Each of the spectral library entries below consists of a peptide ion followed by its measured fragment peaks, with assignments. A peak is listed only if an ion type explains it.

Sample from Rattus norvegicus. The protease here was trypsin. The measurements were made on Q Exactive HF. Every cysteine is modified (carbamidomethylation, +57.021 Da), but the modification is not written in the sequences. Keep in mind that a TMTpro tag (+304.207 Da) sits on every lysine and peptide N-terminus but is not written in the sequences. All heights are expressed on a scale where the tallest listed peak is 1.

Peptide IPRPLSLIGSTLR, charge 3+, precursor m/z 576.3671
```text
x: 112.087 | rel: 0.019 | annotation: Imm-R-NH3
x: 158.092 | rel: 0.030 | annotation: y1-NH3+
x: 175.119 | rel: 0.132 | annotation: y1+
x: 271.177 | rel: 0.018 | annotation: y2-NH3+
x: 305.215 | rel: 0.047 | annotation: intact tag
x: 390.304 | rel: 0.020 | annotation: a1+
x: 418.298 | rel: 0.101 | annotation: b1+
x: 533.303 | rel: 0.045 | annotation: y5+
x: 654.426 | rel: 0.051 | annotation: b3-NH3+
x: 671.452 | rel: 0.047 | annotation: b3+
x: 751.482 | rel: 0.017 | annotation: b4-NH3+
x: 846.504 | rel: 0.082 | annotation: y8+
x: 959.588 | rel: 0.021 | annotation: y9+
x: 1056.641 | rel: 0.206 | annotation: y10+
x: 1081.705 | rel: 0.034 | annotation: b7+
x: 1194.790 | rel: 0.022 | annotation: b8+
x: 1195.715 | rel: 0.019 | annotation: y11-NH3+
x: 1251.810 | rel: 0.034 | annotation: b9+
x: 1292.769 | rel: 0.117 | annotation: y12-NH3+
x: 1309.794 | rel: 0.073 | annotation: y12+
x: 1320.834 | rel: 0.025 | annotation: b10-H2O+
x: 1338.843 | rel: 0.058 | annotation: b10+
x: 1411.896 | rel: 0.046 | annotation: a11+
x: 1421.880 | rel: 0.061 | annotation: b11-H2O+
x: 1439.891 | rel: 0.077 | annotation: b11+
x: 1727.086 | rel: 1.000 | annotation: precursor+
```
ID confidence: 99%